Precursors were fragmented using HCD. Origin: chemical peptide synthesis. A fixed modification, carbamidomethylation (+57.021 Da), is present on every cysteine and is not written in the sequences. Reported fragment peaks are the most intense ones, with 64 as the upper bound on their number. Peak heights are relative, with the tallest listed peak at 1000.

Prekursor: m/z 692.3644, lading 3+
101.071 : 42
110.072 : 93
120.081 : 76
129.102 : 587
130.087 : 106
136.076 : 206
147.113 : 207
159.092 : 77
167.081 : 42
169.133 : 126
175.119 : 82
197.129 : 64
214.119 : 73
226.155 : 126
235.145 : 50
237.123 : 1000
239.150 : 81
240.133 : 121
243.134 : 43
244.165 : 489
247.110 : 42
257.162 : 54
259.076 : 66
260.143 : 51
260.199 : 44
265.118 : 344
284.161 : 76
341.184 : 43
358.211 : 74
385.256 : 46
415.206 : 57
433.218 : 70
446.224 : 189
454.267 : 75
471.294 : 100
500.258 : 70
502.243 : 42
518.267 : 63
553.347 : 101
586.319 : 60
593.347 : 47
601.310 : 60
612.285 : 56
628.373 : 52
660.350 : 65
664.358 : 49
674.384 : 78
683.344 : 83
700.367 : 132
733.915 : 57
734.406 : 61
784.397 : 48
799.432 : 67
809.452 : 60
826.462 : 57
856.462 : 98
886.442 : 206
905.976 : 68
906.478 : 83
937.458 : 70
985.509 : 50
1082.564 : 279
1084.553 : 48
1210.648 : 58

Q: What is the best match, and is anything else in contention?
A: TYVNMKQKPVWNDLNPK (prob. 99%)

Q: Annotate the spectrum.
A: 101.071 -> Q immonium, 129.102 -> y(1)-H2O, 130.087 -> y(1)-NH3, 136.076 -> Y immonium, 147.113 -> y(1), 159.092 -> W immonium, 169.133 -> int(PV-CO), 197.129 -> int(PV), 214.119 -> int(VN), 226.155 -> y(2)-H2O, 237.123 -> a(2), 244.165 -> y(2), 247.110 -> b(2)-H2O, 257.162 -> int(KQ), 260.143 -> int(MK), 265.118 -> b(2), 341.184 -> y(3)-NH3, 358.211 -> y(3), 385.256 -> int(KQK), 433.218 -> b(7)(2+), 454.267 -> y(4)-NH3, 471.294 -> y(4), 502.243 -> int(NMKQ), 586.319 -> y(5), 683.344 -> y(6)-NH3, 700.367 -> y(6), 733.915 -> y(12)(2+), 799.432 -> y(13)(2+), 856.462 -> y(14)(2+), 886.442 -> y(7), 905.976 -> y(15)(2+), 906.478 -> y(15)(2+) iso1, 985.509 -> y(8), 1082.564 -> y(9), 1210.648 -> y(10)

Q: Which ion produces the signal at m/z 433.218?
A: You are looking at b(7)(2+) at m/z 433.218, which corresponds to the first 7 residues (TYVNMKQ), charge 2+.